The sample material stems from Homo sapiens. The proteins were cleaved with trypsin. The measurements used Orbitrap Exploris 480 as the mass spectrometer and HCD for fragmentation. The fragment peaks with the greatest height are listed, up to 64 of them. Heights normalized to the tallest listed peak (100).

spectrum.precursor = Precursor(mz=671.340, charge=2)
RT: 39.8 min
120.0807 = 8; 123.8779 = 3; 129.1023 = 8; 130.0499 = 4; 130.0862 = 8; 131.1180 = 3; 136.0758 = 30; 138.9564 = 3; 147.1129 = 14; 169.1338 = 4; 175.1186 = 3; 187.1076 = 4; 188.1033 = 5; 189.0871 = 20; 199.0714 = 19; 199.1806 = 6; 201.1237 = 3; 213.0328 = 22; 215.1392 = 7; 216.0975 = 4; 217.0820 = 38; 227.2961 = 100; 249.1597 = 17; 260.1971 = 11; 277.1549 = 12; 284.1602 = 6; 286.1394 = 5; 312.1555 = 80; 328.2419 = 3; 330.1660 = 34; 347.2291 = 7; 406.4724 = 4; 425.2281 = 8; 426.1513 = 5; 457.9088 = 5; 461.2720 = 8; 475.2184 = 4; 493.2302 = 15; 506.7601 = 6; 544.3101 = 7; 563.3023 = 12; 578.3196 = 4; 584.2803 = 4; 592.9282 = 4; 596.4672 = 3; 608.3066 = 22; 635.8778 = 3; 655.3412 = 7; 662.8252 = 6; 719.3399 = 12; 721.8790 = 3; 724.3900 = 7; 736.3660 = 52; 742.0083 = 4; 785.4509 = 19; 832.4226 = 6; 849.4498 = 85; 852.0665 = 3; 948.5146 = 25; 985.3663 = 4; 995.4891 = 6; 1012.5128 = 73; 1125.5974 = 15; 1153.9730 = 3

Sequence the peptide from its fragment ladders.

With a charge of 2+, the precursor at m/z 671.340 amounts to 1340.665 Da as a neutral molecule.

y-ion ladder, read starting at the C-terminus, from H2O plus a proton (19.018):
y1 147.1129: +128.0951 = K
y2 260.1971: +113.0842 = L/I
y3 347.2291: +87.0320 = S
y4 461.2720: +114.0429 = N
y5 608.3066: +147.0346 = M(+15.99)
y6 736.3660: +128.0594 = Q
y7 849.4498: +113.0838 = L/I
y8 1012.5128: +163.0630 = Y
y9 1125.5974: +113.0846 = L/I
Between the last y ion and the whole peptide (MH+): 216.08 = a gap (could be C + L/I, or D + T, or E + S, in either order)

For the b series, read from the N-terminus and start from a proton (1.007):
b2 217.0820: +216.0747 = a gap (could be C + L/I, or D + T, or E + S, in either order)
b3 330.1660: +113.0840 = L/I
b4 493.2302: +163.0642 = Y

The steps fix {216.0747}LYLQM[+15.9949]NSLK, where a mass stands for residues that they leave open. L = Leu or Ile.

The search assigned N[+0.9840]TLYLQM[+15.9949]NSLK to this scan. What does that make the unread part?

216.0747 = N[+0.9840]T (calculated 216.075)
Peptide mass: 1340.665 Da (calculated).

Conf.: very high, 99%
What each peak is: 129.1023 y1-H2O, 130.0862 y1-NH3, 136.0758 imm Y, 147.1129 y1, 189.0871 a2, 199.0714 b2-H2O, 201.1237 int(SL), 215.1392 int(TL), 217.0820 b2, 249.1597 int(LY-CO), 260.1971 y2, 277.1549 int(LY), 312.1555 b3-H2O, 330.1660 b3, 347.2291 y3, 425.2281 y7^2+, 461.2720 y4, 475.2184 b4-H2O, 493.2302 b4, 506.7601 y8^2+, 544.3101 y5-CH4SO, 563.3023 y9^2+, 608.3066 y5, 662.8252 parent-NH3^2+, 719.3399 y6-NH3, 736.3660 y6, 785.4509 y7-CH4SO, 832.4226 y7-NH3, 849.4498 y7, 948.5146 y8-CH4SO, 995.4891 y8-NH3, 1012.5128 y8, 1125.5974 y9